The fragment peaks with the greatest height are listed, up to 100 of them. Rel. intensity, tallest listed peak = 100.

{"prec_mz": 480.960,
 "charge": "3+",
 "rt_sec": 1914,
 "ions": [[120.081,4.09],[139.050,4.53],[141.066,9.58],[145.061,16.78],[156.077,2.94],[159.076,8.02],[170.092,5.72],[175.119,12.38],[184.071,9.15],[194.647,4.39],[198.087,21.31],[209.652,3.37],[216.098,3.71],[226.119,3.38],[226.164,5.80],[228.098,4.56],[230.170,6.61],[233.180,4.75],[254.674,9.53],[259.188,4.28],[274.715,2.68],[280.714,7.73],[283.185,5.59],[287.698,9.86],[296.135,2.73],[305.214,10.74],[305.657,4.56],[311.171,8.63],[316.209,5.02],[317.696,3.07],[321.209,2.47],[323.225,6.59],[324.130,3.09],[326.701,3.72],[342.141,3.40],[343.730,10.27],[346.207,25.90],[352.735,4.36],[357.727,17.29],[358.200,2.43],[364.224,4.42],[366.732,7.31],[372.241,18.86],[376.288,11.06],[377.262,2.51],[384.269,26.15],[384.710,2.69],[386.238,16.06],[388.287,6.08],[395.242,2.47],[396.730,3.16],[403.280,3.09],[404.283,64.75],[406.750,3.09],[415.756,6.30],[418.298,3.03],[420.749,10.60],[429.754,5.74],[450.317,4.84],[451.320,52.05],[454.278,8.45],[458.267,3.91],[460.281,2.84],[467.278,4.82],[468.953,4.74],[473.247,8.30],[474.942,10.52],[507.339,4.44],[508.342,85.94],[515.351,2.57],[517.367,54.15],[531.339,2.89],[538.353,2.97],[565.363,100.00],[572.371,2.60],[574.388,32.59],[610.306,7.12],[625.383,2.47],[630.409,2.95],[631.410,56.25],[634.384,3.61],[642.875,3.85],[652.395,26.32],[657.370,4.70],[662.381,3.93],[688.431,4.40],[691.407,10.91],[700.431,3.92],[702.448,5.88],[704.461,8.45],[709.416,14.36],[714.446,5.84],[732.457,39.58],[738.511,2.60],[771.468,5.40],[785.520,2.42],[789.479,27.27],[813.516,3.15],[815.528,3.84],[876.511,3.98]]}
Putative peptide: [TMTpro]-VLGGTGSGGK[TMTpro] (99%)
Elemental formula: C50[13C]14H111N13[15N]4O19
Theoretical neutral mass: 1439.8593 Da
Share of listed intensity explained: 65%
Neutral mass: 1439.858 Da
Stretches of unproven order: none
Peak annotations:
141.066	int GT-H2O
145.061	int GS
159.076	int GT
198.087	int GGT-H2O
216.098	int GGT
226.164	y1^2+
254.674	y2^2+
283.185	y3^2+
305.214	tag ion
317.696	y4-H2O^2+
326.701	y4^2+
346.207	y5-H2O^2+
376.288	a1
396.730	y6-H2O^2+
404.283	b1
451.320	y1
508.342	y2
517.367	b2
565.363	y3
574.388	b3
631.410	b4
634.384	y4-H2O
652.395	y4
691.407	y5-H2O
704.461	a5
709.416	y5
714.446	b5-H2O
732.457	b5
771.468	b6-H2O
789.479	b6
876.511	b7

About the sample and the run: Sample from Mus musculus. Recorded for this sample: extract: streptavidin-enriched biotinylated proteins; fraction: fraction 9. The proteins underwent trypsin digestion. Fragmentation | HCD.